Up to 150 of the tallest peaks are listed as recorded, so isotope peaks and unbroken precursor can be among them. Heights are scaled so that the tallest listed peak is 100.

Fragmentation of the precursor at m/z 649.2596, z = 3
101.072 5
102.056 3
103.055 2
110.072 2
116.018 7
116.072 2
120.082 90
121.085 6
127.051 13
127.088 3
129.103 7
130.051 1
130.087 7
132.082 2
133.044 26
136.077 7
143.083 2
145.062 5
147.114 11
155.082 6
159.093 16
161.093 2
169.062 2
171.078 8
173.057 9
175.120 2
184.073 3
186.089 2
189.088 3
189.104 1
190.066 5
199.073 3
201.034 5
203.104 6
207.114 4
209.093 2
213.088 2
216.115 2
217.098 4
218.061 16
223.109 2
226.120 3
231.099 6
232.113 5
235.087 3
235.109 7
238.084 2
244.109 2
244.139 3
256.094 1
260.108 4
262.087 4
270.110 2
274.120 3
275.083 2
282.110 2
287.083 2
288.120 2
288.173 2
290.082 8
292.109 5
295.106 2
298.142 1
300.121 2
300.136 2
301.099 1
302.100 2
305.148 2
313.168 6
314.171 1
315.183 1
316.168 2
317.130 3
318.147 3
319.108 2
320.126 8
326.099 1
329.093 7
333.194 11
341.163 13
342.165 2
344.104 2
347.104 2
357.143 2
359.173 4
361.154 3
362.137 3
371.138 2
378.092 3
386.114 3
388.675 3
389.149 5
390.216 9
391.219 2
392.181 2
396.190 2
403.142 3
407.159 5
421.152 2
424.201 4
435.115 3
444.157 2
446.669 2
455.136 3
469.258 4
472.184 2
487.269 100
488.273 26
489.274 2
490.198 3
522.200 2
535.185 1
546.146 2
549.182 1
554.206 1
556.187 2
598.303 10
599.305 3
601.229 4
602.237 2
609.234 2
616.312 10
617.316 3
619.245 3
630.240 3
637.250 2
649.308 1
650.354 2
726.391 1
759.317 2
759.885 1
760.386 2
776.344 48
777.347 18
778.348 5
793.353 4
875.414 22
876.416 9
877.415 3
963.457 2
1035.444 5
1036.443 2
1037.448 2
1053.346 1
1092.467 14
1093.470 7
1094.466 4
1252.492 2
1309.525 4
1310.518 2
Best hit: GN[Deamidated]FSTEGC[Carbamidomethyl]GC[Carbamidomethyl]VC[Carbamidomethyl]EPGWK
Assignment confidence: 99%
Modifications: deamidation on N2, carbamidomethylation on C8, carbamidomethylation on C10 and carbamidomethylation on C12 | Calculated mass: 1944.7441 Da | Precursor mass error: +6.6 ppm | Species: Homo sapiens | Precursor neutral mass: 1944.757 Da
Peak identities: 102.056 immonium E | 120.082 immonium F | 121.085 immonium F 13C | 127.088 internal PG-CO | 129.103 y1-H2O | 130.087 y1-NH3 | 133.044 immonium C(cam) | 145.062 a2 | 147.114 y1 | 155.082 internal PG | 159.093 immonium W | 161.093 internal ST-CO | 171.078 internal ST-H2O | 173.057 b2 | 189.088 internal ST | 190.066 internal GC[Carbamidomethyl]-CO | 203.104 internal TE-CO | 207.114 internal FS-CO | 213.088 internal TE-H2O | 216.115 internal GW-CO | 217.098 internal FS-H2O | 218.061 internal GC[Carbamidomethyl] | 231.099 internal TE | 232.113 internal C[Carbamidomethyl]V-CO | 235.109 internal FS | 244.109 internal GW | 244.139 y4 2+ | 260.108 internal C[Carbamidomethyl]V | 262.087 internal C[Carbamidomethyl]E-CO | 270.110 internal TEG-H2O | 275.083 internal GC[Carbamidomethyl]G | 288.120 internal TEG | 290.082 internal C[Carbamidomethyl]E | 315.183 y2-H2O | 316.168 y2-NH3 | 317.130 internal GC[Carbamidomethyl]V | 320.126 b3 | 329.093 internal EGC[Carbamidomethyl]-H2O | 333.194 y2 | 341.163 internal PGW | 342.165 internal PGW 13C | 347.104 internal EGC[Carbamidomethyl] | 378.092 internal C[Carbamidomethyl]GC[Carbamidomethyl] | 388.675 y6 2+ | 389.149 b4-H2O | 390.216 y3 | 391.219 y3 13C | 407.159 b4 | 435.115 internal GC[Carbamidomethyl]GC[Carbamidomethyl] | 444.157 internal C[Carbamidomethyl]EPG | 469.258 y4-H2O | 487.269 y4 | 488.273 y4 13C | 489.274 y4 13C2 | 490.198 b5-H2O | 549.182 internal C[Carbamidomethyl]VC[Carbamidomethyl]E | 598.303 y5-H2O | 599.305 y5-H2O 13C | 616.312 y5 | 617.316 y5 13C | 619.245 b6-H2O | 637.250 b6 | 759.317 y6-NH3 | 776.344 y6 | 777.347 y6 13C | 778.348 y6 13C2 | 875.414 y7 | 876.416 y7 13C | 877.415 y7 13C2 | 1035.444 y8 | 1036.443 y8 13C | 1037.448 y8 13C2 | 1053.346 b10-H2O | 1092.467 y9 | 1093.470 y9 13C | 1094.466 y9 13C2 | 1252.492 y10 | 1309.525 y11 | 1310.518 y11 13C

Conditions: Sample: Homo sapiens. Experimental condition: material: cell-derived extracellular matrix. Digestion of the proteins employed trypsin. Method used for fragmentation: HCD.